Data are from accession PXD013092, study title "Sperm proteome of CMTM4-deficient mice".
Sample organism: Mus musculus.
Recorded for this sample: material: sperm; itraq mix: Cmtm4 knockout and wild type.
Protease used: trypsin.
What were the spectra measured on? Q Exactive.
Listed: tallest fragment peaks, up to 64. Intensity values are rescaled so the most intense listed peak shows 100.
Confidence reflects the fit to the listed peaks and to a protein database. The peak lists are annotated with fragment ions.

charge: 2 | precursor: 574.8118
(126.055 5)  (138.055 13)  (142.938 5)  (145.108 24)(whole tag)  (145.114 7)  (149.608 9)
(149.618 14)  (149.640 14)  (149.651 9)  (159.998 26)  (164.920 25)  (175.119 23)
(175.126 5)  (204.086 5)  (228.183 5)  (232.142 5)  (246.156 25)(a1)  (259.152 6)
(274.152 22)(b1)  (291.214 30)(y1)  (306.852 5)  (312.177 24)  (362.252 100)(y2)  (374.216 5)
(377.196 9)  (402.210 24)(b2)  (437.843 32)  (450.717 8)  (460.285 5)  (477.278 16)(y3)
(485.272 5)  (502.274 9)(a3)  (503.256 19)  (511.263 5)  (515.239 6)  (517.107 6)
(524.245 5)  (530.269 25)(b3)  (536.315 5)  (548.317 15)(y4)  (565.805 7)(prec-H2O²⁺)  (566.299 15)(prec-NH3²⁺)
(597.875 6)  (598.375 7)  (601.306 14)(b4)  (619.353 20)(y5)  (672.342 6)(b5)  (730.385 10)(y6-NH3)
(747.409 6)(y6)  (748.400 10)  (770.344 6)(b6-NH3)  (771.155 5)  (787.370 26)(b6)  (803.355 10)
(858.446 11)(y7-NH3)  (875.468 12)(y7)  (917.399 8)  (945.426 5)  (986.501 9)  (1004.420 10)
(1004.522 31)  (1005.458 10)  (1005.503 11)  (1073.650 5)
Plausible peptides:
- (itraq4)-EQQAADAK(itraq4) (99%)
Modified residues: an iTRAQ 4-plex tag on the N-terminus and an iTRAQ 4-plex tag on K8 | Formula: C42[13C]6H81N13[15N]2O17 | Theoretical neutral mass: 1147.6077 Da | Error: +1.2 ppm | Bond coverage: 7 of 7 | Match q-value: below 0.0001 | Organism: Mus musculus | Residues whose order the peaks leave open: none